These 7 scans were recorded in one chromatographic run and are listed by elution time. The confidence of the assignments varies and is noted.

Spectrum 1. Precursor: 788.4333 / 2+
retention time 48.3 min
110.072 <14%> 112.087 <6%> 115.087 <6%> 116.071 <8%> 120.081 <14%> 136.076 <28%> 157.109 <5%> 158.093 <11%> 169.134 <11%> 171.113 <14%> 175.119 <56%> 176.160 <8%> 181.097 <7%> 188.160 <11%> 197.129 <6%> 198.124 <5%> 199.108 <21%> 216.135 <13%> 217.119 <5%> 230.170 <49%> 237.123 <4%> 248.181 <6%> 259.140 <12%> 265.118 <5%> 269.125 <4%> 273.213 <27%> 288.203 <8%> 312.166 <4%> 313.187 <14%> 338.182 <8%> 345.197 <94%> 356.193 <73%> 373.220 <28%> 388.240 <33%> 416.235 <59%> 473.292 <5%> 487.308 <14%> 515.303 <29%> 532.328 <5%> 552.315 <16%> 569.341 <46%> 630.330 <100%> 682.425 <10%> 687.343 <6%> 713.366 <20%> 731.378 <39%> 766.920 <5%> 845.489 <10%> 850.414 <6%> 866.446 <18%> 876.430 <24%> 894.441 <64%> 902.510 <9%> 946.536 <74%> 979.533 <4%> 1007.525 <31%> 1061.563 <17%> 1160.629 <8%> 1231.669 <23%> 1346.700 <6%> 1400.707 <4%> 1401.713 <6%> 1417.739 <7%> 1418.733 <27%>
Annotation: 630.330 [b4+] | 345.197 [b1+] | 946.536 [y8+] | 356.193 [y3-NH3+] | 894.441 [b6+] | 416.235 [b2+] | 175.119 [y1+] | 230.170 [tag ion] | 569.341 [y5+] | 731.378 [b5+] | 388.240 [a2+] | 1007.525 [b7+] | 515.303 [b3+] | 373.220 [y3+] | 136.076 [Imm-Y] | 876.430 [b6-H2O+] | 1231.669 [y11+] | 199.108 [internal PT] | 713.366 [b5-H2O+] | 866.446 [a6+] | 1061.563 [y9+] | 552.315 [y5-NH3+] | 171.113 [internal AV] | 487.308 [a3+] | 259.140 [y2-NH3+] | 158.093 [y1-NH3+] | 169.134 [internal PV-CO] | 845.489 [y7+] | 682.425 [y6+] | 1160.629 [y10+] | 181.097 [internal PT-H2O] | 112.087 [Imm-R-NH3] | 197.129 [internal PV] | 265.118 [internal TY] | 157.109 [y1-H2O+] | 979.533 [a7+] | 237.123 [internal TY-CO]
Candidate: (tmt)-DAVDTYIPVPTR
Confidence: high
Protein match: Elongation factor Tu, mitochondrial (Tufm, Q8BFR5)
Location: 241-252

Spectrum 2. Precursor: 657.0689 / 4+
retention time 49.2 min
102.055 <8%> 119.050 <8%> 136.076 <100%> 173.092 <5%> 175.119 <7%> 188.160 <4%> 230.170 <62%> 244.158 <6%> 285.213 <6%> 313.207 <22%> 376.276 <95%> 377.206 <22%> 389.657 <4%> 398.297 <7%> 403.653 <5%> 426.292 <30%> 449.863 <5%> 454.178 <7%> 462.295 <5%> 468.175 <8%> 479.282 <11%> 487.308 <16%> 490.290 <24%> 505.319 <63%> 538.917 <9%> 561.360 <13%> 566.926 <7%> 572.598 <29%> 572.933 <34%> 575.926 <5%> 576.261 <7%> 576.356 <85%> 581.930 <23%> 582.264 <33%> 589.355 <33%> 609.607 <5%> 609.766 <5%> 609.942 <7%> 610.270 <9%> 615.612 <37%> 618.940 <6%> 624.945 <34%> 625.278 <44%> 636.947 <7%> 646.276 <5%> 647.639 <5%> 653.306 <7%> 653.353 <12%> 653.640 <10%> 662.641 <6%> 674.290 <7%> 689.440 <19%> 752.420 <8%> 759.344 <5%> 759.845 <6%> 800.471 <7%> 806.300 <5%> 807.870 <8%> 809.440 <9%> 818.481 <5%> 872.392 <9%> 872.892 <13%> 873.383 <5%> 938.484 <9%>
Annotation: 136.076 [Imm-Y] | 376.276 [y1+] | 576.356 [y3+] | 505.319 [y2+] | 230.170 [tag ion] | 589.355 [b3-CH4SO+] | 426.292 [b2-CH4SO+] | 490.290 [b2+] | 377.206 [b1+] | 689.440 [y4+] | 487.308 [y2-H2O+] | 653.353 [b3+] | 938.484 [b6-CH4SO+] | 809.440 [b5-CH4SO+] | 102.055 [Imm-E] | 752.420 [b4-CH4SO+] | 800.471 [y5-H2O+] | 244.158 [y2-H2O++] | 462.295 [a2+] | 818.481 [y5+]
Candidate: (tmt)-M(ox)LYYGENQELGPEEIAEK(tmt) with a calcium ion in place of two protons (+37.947 Da); the site is not settled
Confidence: low

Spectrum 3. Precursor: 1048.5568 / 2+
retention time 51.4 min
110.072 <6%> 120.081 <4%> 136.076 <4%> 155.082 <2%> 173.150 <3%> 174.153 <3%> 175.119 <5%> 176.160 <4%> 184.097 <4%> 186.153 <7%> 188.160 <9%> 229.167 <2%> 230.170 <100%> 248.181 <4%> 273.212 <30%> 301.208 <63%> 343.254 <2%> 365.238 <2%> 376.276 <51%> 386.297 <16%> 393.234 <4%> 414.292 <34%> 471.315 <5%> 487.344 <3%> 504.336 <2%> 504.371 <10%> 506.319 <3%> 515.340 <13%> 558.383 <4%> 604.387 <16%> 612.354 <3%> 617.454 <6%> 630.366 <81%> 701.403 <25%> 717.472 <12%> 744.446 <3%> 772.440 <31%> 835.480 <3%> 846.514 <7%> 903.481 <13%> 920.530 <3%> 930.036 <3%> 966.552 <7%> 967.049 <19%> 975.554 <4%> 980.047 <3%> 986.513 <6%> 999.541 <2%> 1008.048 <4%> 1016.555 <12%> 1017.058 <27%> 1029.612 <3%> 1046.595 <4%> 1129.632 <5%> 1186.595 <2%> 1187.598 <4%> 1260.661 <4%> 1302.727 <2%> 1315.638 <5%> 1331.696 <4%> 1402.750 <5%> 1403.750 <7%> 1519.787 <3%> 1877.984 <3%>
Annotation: 230.170 [tag ion] | 630.366 [b4+] | 301.208 [b1+] | 376.276 [y1+] | 414.292 [b2+] | 772.440 [b6+] | 273.212 [a1+] | 1017.058 [precursor-CH4SO++ isotope] | 701.403 [b5+] | 604.387 [y2+] | 386.297 [a2+] | 515.340 [b3+] | 903.481 [b7+] | 717.472 [y3+] | 1016.555 [precursor-CH4SO++] | 846.514 [y4+] | 1403.750 [y10-CH4SO+ isotope] | 986.513 [b8-CH4SO+] | 1129.632 [y7-CH4SO+] | 1402.750 [y10-CH4SO+] | 1315.638 [b11-CH4SO+] | 975.554 [y5+] | 1046.595 [y6+] | 487.344 [a3+] | 744.446 [a6+] | 612.354 [b4-H2O+] | 1186.595 [b10-CH4SO+]
Candidate: (tmt)-AITDAAMM(ox)AEELK(succ)K(tmt)
Confidence: fairly high

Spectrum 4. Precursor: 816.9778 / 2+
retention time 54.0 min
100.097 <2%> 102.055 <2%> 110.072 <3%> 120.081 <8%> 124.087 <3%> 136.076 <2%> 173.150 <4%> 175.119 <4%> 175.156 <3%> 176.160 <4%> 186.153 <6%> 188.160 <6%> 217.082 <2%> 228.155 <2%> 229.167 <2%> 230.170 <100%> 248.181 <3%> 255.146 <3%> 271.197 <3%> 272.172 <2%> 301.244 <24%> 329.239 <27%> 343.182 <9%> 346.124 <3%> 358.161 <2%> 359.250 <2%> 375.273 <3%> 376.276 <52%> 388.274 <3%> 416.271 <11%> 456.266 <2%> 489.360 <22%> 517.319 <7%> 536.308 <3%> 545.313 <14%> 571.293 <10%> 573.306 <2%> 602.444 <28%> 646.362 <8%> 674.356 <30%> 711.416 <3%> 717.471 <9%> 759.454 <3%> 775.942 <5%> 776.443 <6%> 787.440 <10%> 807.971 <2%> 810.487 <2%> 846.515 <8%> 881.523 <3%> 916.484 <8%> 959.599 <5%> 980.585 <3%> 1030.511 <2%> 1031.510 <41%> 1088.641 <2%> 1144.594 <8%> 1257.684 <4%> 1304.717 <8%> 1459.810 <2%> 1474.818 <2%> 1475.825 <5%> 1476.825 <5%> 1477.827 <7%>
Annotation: 230.170 [tag ion] | 376.276 [y1+] | 329.239 [b1+] | 301.244 [a1+] | 489.360 [y2+] | 545.313 [b3+] | 416.271 [b2+] | 1144.594 [b7+] | 1304.717 [y8+] | 517.319 [a3+] | 1257.684 [b8+] | 388.274 [a2+] | 536.308 [y6-NH3++] | 1088.641 [y6+] | 807.971 [precursor-H2O++] | 359.250 [y1-NH3+] | 102.055 [Imm-E]
Candidate: (tmt)-VSELK(succ)EELK(tmt)
Confidence: low
Alternatives: (tmt)-VSELEK(succ)ELK(tmt) [very low]
These differ by one swap of neighbours.

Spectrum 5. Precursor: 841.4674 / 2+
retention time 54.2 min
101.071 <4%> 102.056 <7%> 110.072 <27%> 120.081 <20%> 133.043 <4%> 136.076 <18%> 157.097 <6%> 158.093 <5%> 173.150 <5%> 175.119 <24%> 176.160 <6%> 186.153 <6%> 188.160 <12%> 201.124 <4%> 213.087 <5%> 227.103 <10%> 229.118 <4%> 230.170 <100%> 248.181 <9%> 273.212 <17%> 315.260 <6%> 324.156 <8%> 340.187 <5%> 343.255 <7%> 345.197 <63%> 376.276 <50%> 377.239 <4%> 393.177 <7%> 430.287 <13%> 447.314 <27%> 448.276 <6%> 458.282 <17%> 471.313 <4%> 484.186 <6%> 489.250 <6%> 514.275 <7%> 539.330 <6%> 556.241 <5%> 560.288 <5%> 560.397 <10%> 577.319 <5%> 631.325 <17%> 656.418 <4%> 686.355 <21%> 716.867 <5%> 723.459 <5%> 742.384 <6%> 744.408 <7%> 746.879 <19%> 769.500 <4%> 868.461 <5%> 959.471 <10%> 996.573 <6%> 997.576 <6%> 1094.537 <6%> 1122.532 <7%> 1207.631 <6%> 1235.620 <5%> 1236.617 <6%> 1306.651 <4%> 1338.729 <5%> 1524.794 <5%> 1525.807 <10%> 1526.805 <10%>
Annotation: 230.170 [tag ion] | 345.197 [b1+] | 376.276 [y1+] | 447.314 [y2+] | 686.355 [b4+] | 136.076 [Imm-Y] | 458.282 [b2+] | 430.287 [a2+] | 560.397 [y3+] | 959.471 [b6+] | 1122.532 [b7+] | 1094.537 [a7+] | 1207.631 [y8-NH3+] | 997.576 [y6+ isotope] | 1236.617 [b8+ isotope] | 996.573 [y6+] | 723.459 [y4+] | 1235.620 [b8+] | 1306.651 [b9+] | 133.043 [Imm-C(cam)]
Candidate: (tmt)-DLP(ox)DLC(cam)YLAK(tmt)
Confidence: medium

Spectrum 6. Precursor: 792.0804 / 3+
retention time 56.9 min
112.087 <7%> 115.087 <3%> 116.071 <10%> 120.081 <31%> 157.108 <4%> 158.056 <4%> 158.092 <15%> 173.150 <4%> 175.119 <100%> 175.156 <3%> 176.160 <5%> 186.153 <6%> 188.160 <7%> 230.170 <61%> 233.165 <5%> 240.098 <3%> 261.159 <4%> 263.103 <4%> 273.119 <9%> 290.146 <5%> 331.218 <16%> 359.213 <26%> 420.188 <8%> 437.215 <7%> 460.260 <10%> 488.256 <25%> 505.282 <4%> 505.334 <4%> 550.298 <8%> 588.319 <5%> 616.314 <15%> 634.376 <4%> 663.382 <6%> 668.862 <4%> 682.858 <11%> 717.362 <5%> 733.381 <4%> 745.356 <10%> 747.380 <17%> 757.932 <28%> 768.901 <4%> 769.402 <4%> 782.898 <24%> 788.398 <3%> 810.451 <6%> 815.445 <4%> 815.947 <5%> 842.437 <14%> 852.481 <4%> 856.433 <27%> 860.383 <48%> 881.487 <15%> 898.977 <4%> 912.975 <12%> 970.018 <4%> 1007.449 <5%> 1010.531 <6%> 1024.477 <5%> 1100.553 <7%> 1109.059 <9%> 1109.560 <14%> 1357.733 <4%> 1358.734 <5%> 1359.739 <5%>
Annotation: 175.119 [y1+] | 230.170 [tag ion] | 860.383 [b5+] | 120.081 [Imm-F] | 757.932 [y10++] | 856.433 [b10++] | 359.213 [b1+] | 488.256 [b2+] | 782.898 [b9++] | 747.380 [b8++] | 331.218 [a1+] | 158.092 [y1-NH3+] | 616.314 [b3+] | 881.487 [y7+] | 912.975 [b11++] | 682.858 [b7++] | 745.356 [b4+] | 460.260 [a2+] | 273.119 [y2-NH3+] | 420.188 [y3-NH3+] | 550.298 [y4+] | 112.087 [Imm-R-NH3] | 437.215 [y3+] | 1010.531 [y8+] | 810.451 [y6+] | 663.382 [y5+] | 717.362 [a4+] | 588.319 [a3+] | 233.165 [internal FL-CO] | 1007.449 [b6+] | 815.947 [y11++ isotope] | 290.146 [y2+] | 263.103 [internal DF] | 634.376 [internal FK(tmt)E] | 157.108 [y1-H2O+] | 815.445 [y11++] | 261.159 [internal FL] | 505.334 [internal FK(tmt)]
Candidate: (tmt)-EQ(deam)QEDFK(tmt)EAFLLFDR
Confidence: high
Protein match: Myosin light chain 1/3, skeletal muscle isoform (Myl1, P05977)
Location: 44-58

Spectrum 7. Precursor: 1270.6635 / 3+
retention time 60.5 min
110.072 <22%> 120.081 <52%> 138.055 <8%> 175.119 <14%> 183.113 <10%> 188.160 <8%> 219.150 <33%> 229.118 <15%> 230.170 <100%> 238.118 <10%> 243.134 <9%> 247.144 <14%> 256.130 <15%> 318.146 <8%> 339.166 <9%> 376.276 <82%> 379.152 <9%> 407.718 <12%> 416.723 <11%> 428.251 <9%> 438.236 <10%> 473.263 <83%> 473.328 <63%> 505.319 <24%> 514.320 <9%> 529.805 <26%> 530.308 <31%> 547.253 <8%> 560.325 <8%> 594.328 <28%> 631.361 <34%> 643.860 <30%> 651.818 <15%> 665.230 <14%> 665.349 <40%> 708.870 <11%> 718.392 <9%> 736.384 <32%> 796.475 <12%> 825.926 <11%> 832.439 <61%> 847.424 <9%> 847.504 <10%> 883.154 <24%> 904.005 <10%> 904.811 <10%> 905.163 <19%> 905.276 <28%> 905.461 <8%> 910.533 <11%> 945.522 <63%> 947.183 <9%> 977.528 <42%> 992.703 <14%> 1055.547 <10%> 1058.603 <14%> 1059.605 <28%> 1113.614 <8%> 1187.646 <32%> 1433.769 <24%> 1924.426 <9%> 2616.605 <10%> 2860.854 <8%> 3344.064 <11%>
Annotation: 230.170 [tag ion] | 376.276 [y1+] | 945.522 [b8+] | 832.439 [b7+] | 120.081 [Imm-F] | 977.528 [y6+] | 665.349 [y3+] | 631.361 [b5+] | 1187.646 [b10+] | 736.384 [y4+] | 505.319 [y2+] | 256.130 [internal PGT] | 1058.603 [b9+] | 238.118 [internal PGT-H2O] | 847.424 [y5-NH3+] | 428.251 [internal SNLI] | 718.392 [b6+] | 560.325 [b4+] | 318.146 [internal SVM]
Candidate: (tmt)-TGTAASNLIEVFVDGQSVMVEPGTTVLQAC(cam)EK(tmt)
Confidence: fairly high
Protein match: NADH-ubiquinone oxidoreductase 75 kDa subunit, mitochondrial (Ndufs1, Q91VD9)
Location: 24-55

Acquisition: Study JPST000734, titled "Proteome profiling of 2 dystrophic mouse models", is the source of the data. Sample origin: Mus musculus. Sample conditions: strain: C57BL/6 background; material: tibialis anterior muscle; health: mixed: healthy and Duchenne muscular dystrophy models; multiplexed genotypes: wild type, mdx, mdx52 (3 mice each); fraction: IEF fraction 21. The digestion used trypsin. Tandem mass spectra were obtained on Q Exactive by means of HCD fragmentation.